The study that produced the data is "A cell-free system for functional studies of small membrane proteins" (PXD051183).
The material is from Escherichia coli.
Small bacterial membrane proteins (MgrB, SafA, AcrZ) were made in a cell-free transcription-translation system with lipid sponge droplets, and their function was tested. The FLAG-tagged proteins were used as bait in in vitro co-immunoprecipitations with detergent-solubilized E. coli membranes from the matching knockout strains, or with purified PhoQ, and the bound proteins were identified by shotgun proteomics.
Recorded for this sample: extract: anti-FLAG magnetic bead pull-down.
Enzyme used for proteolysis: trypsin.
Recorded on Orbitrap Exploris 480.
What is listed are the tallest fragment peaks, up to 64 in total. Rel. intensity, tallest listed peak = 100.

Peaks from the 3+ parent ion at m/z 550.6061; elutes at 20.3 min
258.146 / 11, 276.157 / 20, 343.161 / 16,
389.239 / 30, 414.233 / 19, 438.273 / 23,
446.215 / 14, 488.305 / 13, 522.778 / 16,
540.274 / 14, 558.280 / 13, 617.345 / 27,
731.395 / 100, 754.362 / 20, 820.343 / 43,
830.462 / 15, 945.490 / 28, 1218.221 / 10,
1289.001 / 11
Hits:
#1 GKDLGSM[Oxidation]DVNEVIEK	99%
Mods: oxidation on M7 | Calculated monoisotopic mass: 1648.7978 Da | Explained intensity: 79% | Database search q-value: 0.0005 | Species: Escherichia coli | Residues the ladder does not order: G1-L4, G5-S6, E14-K15
Fragment annotation: 258.146 -> y2-18, 276.157 -> y2, 343.161 -> VNE internal, 389.239 -> y3, 414.233 -> b4, 488.305 -> y4, 540.274 -> b6-18, 558.280 -> b6, 617.345 -> y5, 731.395 -> y6, 820.343 -> b8, 830.462 -> y7, 945.490 -> y8